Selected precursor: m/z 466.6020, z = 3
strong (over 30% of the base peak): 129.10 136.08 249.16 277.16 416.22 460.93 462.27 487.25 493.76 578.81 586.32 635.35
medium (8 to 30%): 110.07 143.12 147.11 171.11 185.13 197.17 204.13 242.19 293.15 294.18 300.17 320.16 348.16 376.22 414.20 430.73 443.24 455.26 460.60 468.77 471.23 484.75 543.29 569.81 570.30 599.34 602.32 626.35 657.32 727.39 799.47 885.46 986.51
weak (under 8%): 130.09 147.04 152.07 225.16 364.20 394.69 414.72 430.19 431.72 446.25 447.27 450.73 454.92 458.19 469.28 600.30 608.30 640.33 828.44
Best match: KIAVTGTGAHPAFK (firm)
Molecular formula: C64H104N18O17
Monoisotopic mass: 1396.7827 Da
Error: +1.1 ppm
Bonds covered: 11 of 13
Organism: Homo sapiens
Annotation:
110.07  imm(H)
129.10  y_1-H2O
130.09  y_1-NH3
143.12  int AV-CO
147.11  y_1
171.11  int AV
185.13  int IA
225.16  b_2-NH3
242.19  b_2
277.16  y_2-NH3
294.18  y_2
300.17  y_5 2+
364.20  y_7 2+
414.72  y_8 2+
443.24  y_9 2+
460.60  precursor-H2O 3+
460.93  precursor-NH3 3+
462.27  y_4
468.77  b_10 2+
484.75  y_10-H2O 2+
493.76  y_10 2+
543.29  y_11 2+
569.81  y_12-H2O 2+
570.30  y_12-NH3 2+
578.81  y_12 2+
599.34  y_5
626.35  b_13 2+
635.35  y_13 2+
727.39  y_7
799.47  b_9
828.44  y_8
885.46  y_9
986.51  y_10

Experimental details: Origin (species): Homo sapiens. Fragmentation by HCD.